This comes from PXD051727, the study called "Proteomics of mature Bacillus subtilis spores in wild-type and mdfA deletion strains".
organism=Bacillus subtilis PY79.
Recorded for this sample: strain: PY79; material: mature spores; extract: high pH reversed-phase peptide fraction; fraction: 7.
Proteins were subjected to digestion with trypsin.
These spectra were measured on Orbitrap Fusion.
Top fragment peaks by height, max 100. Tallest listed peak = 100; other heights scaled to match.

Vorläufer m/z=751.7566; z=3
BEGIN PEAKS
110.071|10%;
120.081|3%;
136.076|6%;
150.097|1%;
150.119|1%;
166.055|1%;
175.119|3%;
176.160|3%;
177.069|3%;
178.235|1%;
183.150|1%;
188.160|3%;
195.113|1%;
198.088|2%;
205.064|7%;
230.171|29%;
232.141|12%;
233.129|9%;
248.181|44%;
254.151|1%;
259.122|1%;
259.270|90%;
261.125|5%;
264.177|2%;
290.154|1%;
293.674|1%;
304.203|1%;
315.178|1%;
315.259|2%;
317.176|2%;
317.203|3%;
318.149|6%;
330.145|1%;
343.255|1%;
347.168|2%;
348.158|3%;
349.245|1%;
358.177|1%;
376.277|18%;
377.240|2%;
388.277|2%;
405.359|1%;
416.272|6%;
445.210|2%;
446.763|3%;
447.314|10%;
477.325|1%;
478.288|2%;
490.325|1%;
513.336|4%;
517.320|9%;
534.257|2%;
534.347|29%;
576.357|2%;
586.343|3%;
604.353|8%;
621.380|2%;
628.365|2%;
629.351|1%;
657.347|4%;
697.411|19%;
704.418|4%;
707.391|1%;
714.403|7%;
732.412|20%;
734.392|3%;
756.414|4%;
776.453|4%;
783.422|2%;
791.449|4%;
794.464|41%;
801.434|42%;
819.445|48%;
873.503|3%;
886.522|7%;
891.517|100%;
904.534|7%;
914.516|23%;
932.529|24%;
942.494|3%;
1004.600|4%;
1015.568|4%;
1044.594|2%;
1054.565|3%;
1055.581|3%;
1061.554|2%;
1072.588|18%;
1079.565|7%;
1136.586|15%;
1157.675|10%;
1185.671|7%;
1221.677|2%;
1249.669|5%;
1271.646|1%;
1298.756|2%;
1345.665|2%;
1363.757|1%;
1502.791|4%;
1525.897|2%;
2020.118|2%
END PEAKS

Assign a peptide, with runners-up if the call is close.
[+229.1629]-SVTSQSIM[+15.9949]GLLPPYSAK[+229.1629]
Confidence: 99%

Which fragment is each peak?
136.076 (immonium Y), 177.069 (internal M[+15.9949]G-CO), 195.113 (internal PP), 205.064 (internal M[+15.9949]G), 230.171 (intact tag), 233.129 (internal PY-CO), 261.125 (internal PY), 317.203 (b1), 318.149 (internal IM[+15.9949]G), 348.158 (internal SIM[+15.9949]), 358.177 (internal PPY), 376.277 (y1), 388.277 (a2), 416.272 (b2), 445.210 (internal PPYS), 447.314 (y2), 517.320 (b3), 534.347 (y3), 576.357 (a4), 586.343 (b4-H2O), 604.353 (b4), 697.411 (y4), 704.418 (a5), 714.403 (b5-H2O), 732.412 (b5), 776.453 (y5-H2O), 791.449 (a6), 794.464 (y5), 801.434 (b6-H2O), 819.445 (b6), 873.503 (y6-H2O), 891.517 (y6), 904.534 (a7), 914.516 (b7-H2O), 932.529 (b7), 1004.600 (y7), 1015.568 (b8-CH4SO), 1061.554 (b8-H2O), 1072.588 (b9-CH4SO), 1079.565 (b8), 1136.586 (b9), 1157.675 (y9-NH3), 1185.671 (b10-CH4SO), 1221.677 (a10), 1249.669 (b10), 1298.756 (b11-CH4SO)

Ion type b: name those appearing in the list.
b1, b2, b3, b4, b5, b6, b7, b8, b9 and b10.

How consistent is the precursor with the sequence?
m/z (calc) = 751.7570; error = -0.5 ppm.

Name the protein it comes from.
Dipeptide transport ATP-binding protein DppD (dppD, P26905), residues 48 to 64.

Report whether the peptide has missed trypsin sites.
None were missed.